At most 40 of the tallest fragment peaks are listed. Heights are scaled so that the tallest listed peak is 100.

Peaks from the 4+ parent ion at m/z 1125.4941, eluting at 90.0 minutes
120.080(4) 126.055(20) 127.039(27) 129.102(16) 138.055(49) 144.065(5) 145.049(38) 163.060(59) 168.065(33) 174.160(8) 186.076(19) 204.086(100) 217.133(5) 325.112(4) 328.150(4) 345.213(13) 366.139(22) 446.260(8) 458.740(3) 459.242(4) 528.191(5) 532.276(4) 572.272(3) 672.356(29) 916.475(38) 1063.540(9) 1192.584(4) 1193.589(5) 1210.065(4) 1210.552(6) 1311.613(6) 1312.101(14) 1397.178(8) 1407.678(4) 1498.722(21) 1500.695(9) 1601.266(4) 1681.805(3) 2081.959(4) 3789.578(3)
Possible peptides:
* VFKPPSSTEALNDSQEFPFPETPTK plus an N-glycan near 1705 Da; its composition is open, taking the precursor as the M+1 isotope peak [high, 90%]
Peak assignments: 204.086 [ox HexNAc]; 138.055 [ox HexNAc fragment]; 916.475 [y8+]; 168.065 [ox HexNAc-2H2O]; 672.356 [y6+]; 366.139 [ox HexHexNAc]; 1498.722 [Y1++]; 186.076 [ox HexNAc-H2O]; 129.102 [y1-H2O+]; 345.213 [y3+]; 1063.540 [y9+]; 446.260 [y4+]; 1397.178 [Y0++]; 528.191 [ox Hex2HexNAc]; 144.065 [ox HexNAc fragment]; 1193.589 [y10+ M+1]; 1407.678 [y12+]; 1192.584 [y10+]; 1210.065 [y22++]; 532.276 [y9++]; 328.150 [PET internal]; 120.080 [immonium F]; 572.272 [PFPET internal]; 458.740 [y8++]

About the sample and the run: The material is from Homo sapiens. Experimental condition: strain: HEK 293 Jump In T-REx; material: cells; genotype: overexpression of strep-HA-tagged SLC15A3; treatment: doxycycline induction; dose: 1 µg/mL doxycycline; time: 24 h induction; medium: high-glucose DMEM with 10% FBS; extract: StrepTactin affinity purification. Proteins were proteolysed with trypsin. The mass spectrometer used was Q Exactive, with HCD as the fragmentation method.